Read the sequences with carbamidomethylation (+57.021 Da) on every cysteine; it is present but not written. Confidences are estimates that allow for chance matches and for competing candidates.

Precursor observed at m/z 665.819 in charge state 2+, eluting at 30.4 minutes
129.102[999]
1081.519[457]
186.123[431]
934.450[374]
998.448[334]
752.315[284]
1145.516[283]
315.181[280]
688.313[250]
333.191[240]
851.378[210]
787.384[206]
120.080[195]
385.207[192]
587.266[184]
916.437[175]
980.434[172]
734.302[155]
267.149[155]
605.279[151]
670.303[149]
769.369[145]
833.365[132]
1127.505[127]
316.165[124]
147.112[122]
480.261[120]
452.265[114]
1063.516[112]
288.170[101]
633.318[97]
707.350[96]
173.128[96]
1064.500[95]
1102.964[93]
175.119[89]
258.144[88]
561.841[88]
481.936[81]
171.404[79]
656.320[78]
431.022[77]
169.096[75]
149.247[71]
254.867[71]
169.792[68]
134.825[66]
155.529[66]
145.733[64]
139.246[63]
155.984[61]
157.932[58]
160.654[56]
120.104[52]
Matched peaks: 120.08 [F immonium], 169.10 [b_2-NH3], 175.12 [y_1], 186.12 [b_2], 315.18 [b_3-H2O], 316.17 [b_3-NH3], 333.19 [b_3], 452.27 [a_4], 480.26 [b_4], 605.28 [y_5], 688.31 [y_6-CH4SO], 752.32 [y_6], 787.38 [y_7-CH4SO], 851.38 [y_7], 934.45 [y_8-CH4SO], 998.45 [y_8], 1081.52 [y_9-CH4SO], 1145.52 [y_9]
Candidates:
- GKFFVM(ox)W(ox)GGNR (0.70)
- anything else (0.30)

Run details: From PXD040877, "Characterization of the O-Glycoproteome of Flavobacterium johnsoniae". Species: Flavobacterium johnsoniae UW101. Recorded for this sample: strain: UW101; extract: SDS-PAGE gel bands, trypsin digest. The digesting enzyme was trypsin. Source instrument: Orbitrap Fusion Lumos.